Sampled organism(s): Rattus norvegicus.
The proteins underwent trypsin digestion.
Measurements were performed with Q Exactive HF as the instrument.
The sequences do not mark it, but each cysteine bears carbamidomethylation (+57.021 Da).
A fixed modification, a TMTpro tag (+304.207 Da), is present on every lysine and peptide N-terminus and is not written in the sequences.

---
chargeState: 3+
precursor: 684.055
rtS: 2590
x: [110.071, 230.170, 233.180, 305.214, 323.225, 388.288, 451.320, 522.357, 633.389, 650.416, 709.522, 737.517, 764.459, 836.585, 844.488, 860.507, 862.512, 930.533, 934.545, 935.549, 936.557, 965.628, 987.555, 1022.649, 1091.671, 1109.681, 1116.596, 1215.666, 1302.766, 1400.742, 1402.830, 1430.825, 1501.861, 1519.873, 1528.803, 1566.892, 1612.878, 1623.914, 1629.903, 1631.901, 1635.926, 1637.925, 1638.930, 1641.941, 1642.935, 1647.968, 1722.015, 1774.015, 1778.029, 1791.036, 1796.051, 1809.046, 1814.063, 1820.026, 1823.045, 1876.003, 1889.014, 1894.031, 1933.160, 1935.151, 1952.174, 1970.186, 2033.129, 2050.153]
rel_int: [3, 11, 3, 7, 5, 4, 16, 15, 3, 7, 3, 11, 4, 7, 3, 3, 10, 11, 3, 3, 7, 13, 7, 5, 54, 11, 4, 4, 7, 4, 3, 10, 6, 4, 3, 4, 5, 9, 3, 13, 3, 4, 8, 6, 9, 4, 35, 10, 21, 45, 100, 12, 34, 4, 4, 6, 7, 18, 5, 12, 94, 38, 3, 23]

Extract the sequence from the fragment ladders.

The precursor's neutral mass is 2049.143 Da, given m/z 684.055 and charge 3+.

y series (read from the C-terminus; start 19.018, water plus a proton):
y1 451.320: +432.302 = K(+304.21)
y2 522.357: +71.037 = A
y3 650.416: +128.059 = Q
y4 764.459: +114.043 = N
From: last y ion; to: whole peptide (MH+); difference: 1285.69 = residues not identified by this step

b ions, from the N-terminus, starting at a proton (1.007):
b1 737.517: +736.510 = K(+304.21) with the terminal +304.21
b2 836.585: +99.068 = V
b3 965.628: +129.043 = E
b4 1022.649: +57.021 = G
b? 1400.742: +378.093 = residues not identified by this step
b? 1528.803: +128.061 = Q
Spacing between the final b ion and MH+ minus water: 503.34 = perhaps A + K(+304.21) (order unknown)

From b 1022.649, y 764.459 and the neutral mass: 264.05 = residues not identified by this step

That gives KVEG[264.05 Da]NQAK; these steps do not settle the rest.

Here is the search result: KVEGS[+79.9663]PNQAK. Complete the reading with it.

264.05: S[+79.9663]P, 264.051 by calculation
Its calculated mass is 2049.144 Da, and the precursor gives 2049.143.

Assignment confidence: secure
Peak assignments: 1091.67 b5-H3PO4; 2050.15 parent; 451.32 y1; 522.36 y2; 965.63 b3; 737.52 b1; 930.53 y6-H3PO4; 1430.83 b8-H3PO4; 836.59 b2; 987.56 y7-H3PO4; 1302.77 b7-H3PO4; 305.21 whole tag; 650.42 y3; 1501.86 b9-H3PO4; 1022.65 b4; 764.46 y4; 1215.67 y9-H3PO4; 1400.74 b7; 1116.60 y8-H3PO4; 709.52 a1; 633.39 y3-NH3; 1528.80 b8; 844.49 y5-NH3